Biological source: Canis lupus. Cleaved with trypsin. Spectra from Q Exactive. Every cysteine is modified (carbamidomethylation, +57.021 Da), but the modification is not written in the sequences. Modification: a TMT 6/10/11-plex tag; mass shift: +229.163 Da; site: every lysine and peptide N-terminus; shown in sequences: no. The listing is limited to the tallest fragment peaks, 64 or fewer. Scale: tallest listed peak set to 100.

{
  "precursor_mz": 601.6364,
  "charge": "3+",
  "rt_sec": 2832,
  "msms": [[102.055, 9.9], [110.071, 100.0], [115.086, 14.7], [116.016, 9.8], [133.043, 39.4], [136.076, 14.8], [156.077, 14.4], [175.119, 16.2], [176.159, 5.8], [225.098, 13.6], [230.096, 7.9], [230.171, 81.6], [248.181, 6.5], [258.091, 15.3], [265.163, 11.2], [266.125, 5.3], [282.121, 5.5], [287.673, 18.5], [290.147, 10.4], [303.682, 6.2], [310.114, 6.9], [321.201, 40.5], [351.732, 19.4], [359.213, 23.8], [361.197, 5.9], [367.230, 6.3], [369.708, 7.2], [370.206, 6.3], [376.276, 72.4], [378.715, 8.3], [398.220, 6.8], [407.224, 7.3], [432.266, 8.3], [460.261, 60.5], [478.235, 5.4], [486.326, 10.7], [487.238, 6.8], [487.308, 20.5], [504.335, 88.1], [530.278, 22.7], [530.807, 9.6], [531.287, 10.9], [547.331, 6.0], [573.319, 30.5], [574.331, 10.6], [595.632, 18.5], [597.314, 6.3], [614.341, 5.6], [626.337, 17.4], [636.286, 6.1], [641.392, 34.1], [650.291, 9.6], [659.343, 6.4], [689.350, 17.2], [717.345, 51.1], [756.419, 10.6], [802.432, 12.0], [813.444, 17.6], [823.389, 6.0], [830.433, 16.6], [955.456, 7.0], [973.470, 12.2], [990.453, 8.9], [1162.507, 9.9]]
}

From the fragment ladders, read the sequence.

A precursor at m/z 601.6364 with charge 3+ means a neutral mass of 1801.887 Da.

y series, reading in from the C-terminus, initial value water plus a proton (19.018):
y1 376.276: +357.258 = K(+229.16)
y2 504.335: +128.059 = Q
y3 641.392: +137.057 = H
y4 756.419: +115.027 = tentatively D
y5 813.444: +57.025 = G
y6 973.470: +160.026 = C(+57.02)
Delta mass, final y ion to intact peptide (MH+): 829.42 = unidentified residues

b fragments, read from the N-terminus, starting with one proton (1.007):
b1 359.213: +358.206 = E with the terminal +229.16
b2 460.261: +101.048 = T
b4 717.345: +257.084 = possibly C(+57.02) + P, or E + Q
b5 830.433: +113.088 = L/I
b6 990.453: +160.020 = C(+57.02)
b8 1162.507: +172.054 = possibly D + G
MH+ - H2O - last b ion: 622.38 = unidentified residues

That gives ET{257.084}LCG{115.027}HQK; these steps do not settle the rest. Each L may be isoleucine.

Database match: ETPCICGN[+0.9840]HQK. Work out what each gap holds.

PC[+57.0215] accounts for the 257.084 gap (calc. 257.083).
N[+0.9840] accounts for the 115.027 gap (calc. 115.027).
Whole peptide: calculated 1801.886 Da, measured 1801.887.

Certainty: very high
Assigned peaks: 102.055 immonium E | 110.071 immonium H | 133.043 immonium C(cam) | 230.096 internal PC-CO | 230.171 whole tag | 258.091 internal PC | 266.125 internal HQ | 310.114 internal GN[+0.9840]H | 321.201 y3++ | 359.213 b1 | 376.276 y1 | 378.715 y4++ | 407.224 y5++ | 432.266 a2 | 460.261 b2 | 486.326 y2-H2O | 487.238 y6++ | 487.308 y2-NH3 | 504.335 y2 | 595.632 parent-H2O+++ | 641.392 y3 | 650.291 b9++ | 689.350 a4 | 717.345 b4 | 756.419 y4 | 802.432 a5 | 813.444 y5 | 830.433 b5 | 973.470 y6 | 990.453 b6 | 1162.507 b8